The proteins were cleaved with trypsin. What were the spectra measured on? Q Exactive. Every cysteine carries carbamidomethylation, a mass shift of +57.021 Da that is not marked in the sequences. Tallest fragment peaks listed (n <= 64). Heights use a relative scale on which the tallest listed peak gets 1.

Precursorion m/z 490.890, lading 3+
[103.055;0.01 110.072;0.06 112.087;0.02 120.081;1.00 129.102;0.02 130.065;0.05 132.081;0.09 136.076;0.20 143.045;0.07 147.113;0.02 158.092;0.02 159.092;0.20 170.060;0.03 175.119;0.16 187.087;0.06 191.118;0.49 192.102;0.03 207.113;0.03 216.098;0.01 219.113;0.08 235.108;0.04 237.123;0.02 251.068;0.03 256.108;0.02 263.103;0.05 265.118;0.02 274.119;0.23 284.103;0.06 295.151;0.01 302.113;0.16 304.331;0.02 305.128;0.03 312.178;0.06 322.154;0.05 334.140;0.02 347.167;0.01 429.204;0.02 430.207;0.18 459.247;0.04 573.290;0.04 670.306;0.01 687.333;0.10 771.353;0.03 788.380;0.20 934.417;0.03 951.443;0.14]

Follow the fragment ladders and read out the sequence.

In neutral form, the 3+ precursor at m/z 490.890 has a mass of 1469.648 Da.

Series: y; read from: C-terminus; start: water plus a proton (19.018):
y1 175.119: +156.101 = R
y2 312.178: +137.059 = H
y3 459.247: +147.069 = F
y4 573.290: +114.043 = N
y5 687.333: +114.043 = N
y6 788.380: +101.047 = T
y7 951.443: +163.063 = Y
MH+ - last y ion: 519.21 = an unread stretch

Here is the b series, read from the N-terminus and starting from a proton (1.007):
b2 219.113: +218.106 = a mass that would fit A + F
b3 334.140: +115.027 = D

Joining the ladders at b 334.140 and y 951.443: 186.08 = W

Sequence with mass gaps: {218.106}DWYTNNFHR.

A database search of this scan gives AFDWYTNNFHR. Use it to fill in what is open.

- AF: calculated 218.106, observed 218.106
Calculated mass 1469.648 Da; observed 1469.648 Da.

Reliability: 99%
Fragment assignments: 110.072 (immonium H); 112.087 (immonium R-NH3); 120.081 (immonium F); 136.076 (immonium Y); 158.092 (y1-NH3); 159.092 (immonium W); 175.119 (y1); 191.118 (a2); 216.098 (int TN); 219.113 (b2); 235.108 (int FD-CO); 237.123 (int YT-CO); 263.103 (int FD); 265.118 (int YT); 274.119 (int DW-CO); 295.151 (y2-NH3); 302.113 (int DW); 312.178 (y2); 334.140 (b3); 459.247 (y3); 573.290 (y4); 670.306 (y5-NH3); 687.333 (y5); 771.353 (y6-NH3); 788.380 (y6); 934.417 (y7-NH3); 951.443 (y7)